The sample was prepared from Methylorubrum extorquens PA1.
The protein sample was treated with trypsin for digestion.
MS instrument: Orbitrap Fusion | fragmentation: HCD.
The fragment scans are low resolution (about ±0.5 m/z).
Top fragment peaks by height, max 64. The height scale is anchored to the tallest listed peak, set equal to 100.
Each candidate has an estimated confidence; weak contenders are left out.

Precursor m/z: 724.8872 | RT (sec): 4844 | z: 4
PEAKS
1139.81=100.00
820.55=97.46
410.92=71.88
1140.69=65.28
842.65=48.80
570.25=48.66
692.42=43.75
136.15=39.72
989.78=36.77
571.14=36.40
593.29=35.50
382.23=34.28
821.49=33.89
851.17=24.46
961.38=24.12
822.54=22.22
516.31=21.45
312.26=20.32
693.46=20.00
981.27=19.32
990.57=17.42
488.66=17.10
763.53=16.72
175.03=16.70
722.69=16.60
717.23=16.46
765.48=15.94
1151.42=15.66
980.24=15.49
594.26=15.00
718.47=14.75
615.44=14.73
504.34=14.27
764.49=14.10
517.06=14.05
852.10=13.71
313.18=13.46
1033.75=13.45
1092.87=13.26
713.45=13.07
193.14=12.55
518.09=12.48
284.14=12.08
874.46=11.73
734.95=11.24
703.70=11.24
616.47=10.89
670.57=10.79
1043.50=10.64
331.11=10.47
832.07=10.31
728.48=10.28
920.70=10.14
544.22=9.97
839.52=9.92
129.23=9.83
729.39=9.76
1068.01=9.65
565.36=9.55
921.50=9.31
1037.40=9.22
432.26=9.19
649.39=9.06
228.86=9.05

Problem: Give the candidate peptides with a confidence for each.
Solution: HLVSGVVAGVGGYGNSFGVPTVGGLVGFHR
Chance of being right: 0.99

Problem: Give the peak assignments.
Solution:
y11 1139.81
b9 820.55
b9²⁺ 410.92
y11 iso1 1140.69
y8 842.65
y11²⁺ 570.25
b7 692.42
imm Y 136.15
y20²⁺ 989.78
b6 593.29
b8²⁺ 382.23
b9 iso1 821.49
y17²⁺ 851.17
y19²⁺ 961.38
y4 516.31
y2 312.26
b7 iso1 693.46
b8 763.53
y1 175.03
y15²⁺ 765.48
b6 iso1 594.26
y5 615.44
b12 1033.75
y6 728.48
y29³⁺ 920.70
y22²⁺ 1068.01

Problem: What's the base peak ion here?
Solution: Identity of m/z 1139.81: y11 - the last 11 residues (PTVGGLVGFHR), charge 1+.

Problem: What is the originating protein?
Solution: Phosphoribosylformylglycinamidine synthase subunit PurL (purL, A0AAX3WEU2), residues 144 to 173.